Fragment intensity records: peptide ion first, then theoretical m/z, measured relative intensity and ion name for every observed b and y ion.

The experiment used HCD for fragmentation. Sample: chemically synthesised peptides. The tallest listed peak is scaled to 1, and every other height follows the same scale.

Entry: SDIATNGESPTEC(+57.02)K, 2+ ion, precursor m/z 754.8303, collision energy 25
307.14	0.310 (y2)
316.15	0.720 (b3)
387.19	0.310 (b4)
561.74	0.210 (y10 2+)
597.26	0.190 (y11 2+)
634.29	0.550 (y5)
653.80	0.180 (y12 2+)
721.32	0.430 (y6)
850.36	0.140 (y7)
907.38	0.700 (y8)
1021.43	0.790 (y9)
1122.47	1.000 (y10)
1193.51	0.470 (y11)

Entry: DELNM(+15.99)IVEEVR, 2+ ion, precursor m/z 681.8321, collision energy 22
175.12	0.340 (y1)
245.08	0.670 (b2)
274.19	0.220 (y2)
358.16	0.260 (b3)
403.23	0.250 (y3)
446.23	0.050 (y7 2+)
472.20	0.160 (b4)
503.26	0.410 (y8 2+)
532.27	0.680 (y4)
559.80	1.000 (y9 2+)
619.24	0.380 (b5)
624.32	0.040 (y10 2+)
631.34	0.960 (y5)
732.32	0.210 (b6)
744.43	0.500 (y6)
831.39	0.190 (b7)
891.46	0.470 (y7)
960.43	0.080 (b8)
1005.50	0.740 (y8)
1089.48	0.100 (b9)
1118.59	0.170 (y9)
1188.55	0.120 (b10)

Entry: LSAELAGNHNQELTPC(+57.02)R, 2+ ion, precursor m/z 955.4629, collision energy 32
175.12	0.160 (y1)
201.12	0.120 (b2)
272.16	0.060 (b3)
401.20	0.430 (b4)
432.20	1.000 (y3)
514.29	0.100 (b5)
533.25	0.430 (y4)
577.77	0.150 (y9 2+)
634.79	0.050 (y10 2+)
646.33	0.270 (y5)
663.30	0.140 (y11 2+)
698.82	0.310 (y12 2+)
755.36	0.350 (y13 2+)
775.38	0.250 (y6)
819.89	0.120 (y14 2+)
855.40	0.310 (y15 2+)
893.45	0.140 (b9)
898.92	0.180 (y16 2+)
903.44	0.230 (y7)
1007.49	0.100 (b10)
1017.48	0.530 (y8)
1135.55	0.040 (b11)
1154.54	0.480 (y9)
1264.59	0.140 (b12)
1268.58	0.210 (y10)
1325.60	0.840 (y11)
1377.68	0.140 (b13)
1396.64	0.690 (y12)
1478.72	0.130 (b14)
1509.72	0.170 (y13)
1638.77	0.040 (y14)